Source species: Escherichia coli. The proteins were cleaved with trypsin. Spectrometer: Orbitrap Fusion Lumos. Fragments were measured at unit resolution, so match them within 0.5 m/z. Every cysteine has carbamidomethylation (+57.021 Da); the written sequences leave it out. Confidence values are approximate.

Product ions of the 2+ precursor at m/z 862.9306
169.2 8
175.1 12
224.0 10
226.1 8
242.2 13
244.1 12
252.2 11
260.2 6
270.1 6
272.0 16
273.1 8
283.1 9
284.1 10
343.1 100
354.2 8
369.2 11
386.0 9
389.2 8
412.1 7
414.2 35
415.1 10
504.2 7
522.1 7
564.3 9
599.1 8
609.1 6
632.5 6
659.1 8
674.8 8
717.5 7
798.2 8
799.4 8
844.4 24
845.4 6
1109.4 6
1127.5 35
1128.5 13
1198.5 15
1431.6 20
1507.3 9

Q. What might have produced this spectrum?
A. [-17.0265]-QCAALAPADKGHYLAR, 99%

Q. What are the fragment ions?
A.
175.1  y1+
244.1  a2+
272.0  b2+
343.1  b3+
386.0  a4+
414.2  b4+
415.1  b4+ isotope
504.2  y4-H2O+
522.1  y4+
564.3  y10++
674.8  b13-H2O++
844.4  y7+
845.4  y7+ isotope
1109.4  y10-H2O+
1127.5  y10+
1128.5  y10+ isotope
1198.5  y11+

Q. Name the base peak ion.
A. That's b3+ at m/z 343.1, in other words the first 3 residues (QCA), charge 1+.

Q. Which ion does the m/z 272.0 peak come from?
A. The ion observed at m/z 272.0 is b2+. It represents the first 2 residues (QC), charge 1+.

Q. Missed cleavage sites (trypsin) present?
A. missed=1; after K10.